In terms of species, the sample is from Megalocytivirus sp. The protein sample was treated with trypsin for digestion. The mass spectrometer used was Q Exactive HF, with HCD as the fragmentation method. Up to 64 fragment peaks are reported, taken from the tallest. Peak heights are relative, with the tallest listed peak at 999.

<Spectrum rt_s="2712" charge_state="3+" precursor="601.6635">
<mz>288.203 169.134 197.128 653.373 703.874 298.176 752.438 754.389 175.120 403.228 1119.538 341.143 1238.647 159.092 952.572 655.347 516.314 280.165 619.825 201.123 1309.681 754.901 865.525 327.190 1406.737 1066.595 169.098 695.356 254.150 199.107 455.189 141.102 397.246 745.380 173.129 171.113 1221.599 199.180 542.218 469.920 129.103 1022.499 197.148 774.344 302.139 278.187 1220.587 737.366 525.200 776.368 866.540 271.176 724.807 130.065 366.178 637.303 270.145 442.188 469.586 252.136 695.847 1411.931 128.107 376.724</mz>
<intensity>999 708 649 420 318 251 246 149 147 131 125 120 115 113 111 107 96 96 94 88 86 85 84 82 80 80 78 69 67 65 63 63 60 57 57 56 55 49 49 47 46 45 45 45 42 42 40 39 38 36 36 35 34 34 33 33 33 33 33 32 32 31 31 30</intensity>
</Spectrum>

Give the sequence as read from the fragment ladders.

The precursor is at m/z 601.6635, its charge is 3+, and its neutral mass is 1801.969 Da.

From the C-terminus, the y series, with water plus one proton (19.018) as its origin:
y1 175.120: +156.102 = R
y2 288.203: +113.083 = L/I
y3 403.228: +115.025 = D
y4 516.314: +113.086 = L/I
y5 653.373: +137.059 = H
y6 752.438: +99.065 = V
y7 865.525: +113.087 = L/I
y9 1066.595: +201.070 = perhaps N + S (order unknown)
y 1238.647: +172.052 = perhaps D + G (order unknown)
y 1309.681: +71.034 = A
y 1406.737: +97.056 = P
Gap between the last y ion and the whole peptide (MH+): 396.24 = unidentified residues

Stepping through the b ions from the N-terminus, beginning from a proton (1.007):
b2 197.128: +196.121 = perhaps P + V (order unknown)
b4 397.246: +200.118 = perhaps L/I + S, or T + V (order unknown)

Result: [196.121][200.118]PA[172.052][201.070]LVHLDLR, incomplete where a mass is shown. Read L as L or I.

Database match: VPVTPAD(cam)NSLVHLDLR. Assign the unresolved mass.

196.121 Da is VP, whose residues add up to 196.121.
200.118 Da is VT, whose residues add up to 200.116.
172.052 Da is D(cam), whose residues add up to 172.048.
201.070 Da is NS, whose residues add up to 201.075.
Total: 1801.969 Da calculated, 1801.969 Da from the precursor.

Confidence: highly likely, 90%
Assignments:
141.10 PA-CO internal
169.10 PA internal
169.13 a2
171.11 TP-CO internal
173.13 VT-CO internal
175.12 y1
197.13 b2
199.11 TP internal
201.12 VT internal
252.14 TPA-H2O internal
270.15 TPA internal
271.18 y2-NH3
278.19 b3-H2O
280.17 PVT-H2O internal
288.20 y2
298.18 PVT internal
327.19 y5^2+
341.14 PAD(cam) internal
366.18 HLD internal
376.72 y6^2+
397.25 b4
403.23 y3
455.19 PAD(cam)N internal
516.31 y4
542.22 PAD(cam)NS internal
619.83 y10^2+
653.37 y5
655.35 y11^2+
695.36 y12-NH3^2+
703.87 y12^2+
752.44 y6
865.53 y7
1066.60 y9
1238.65 y10
1309.68 y11
1406.74 y12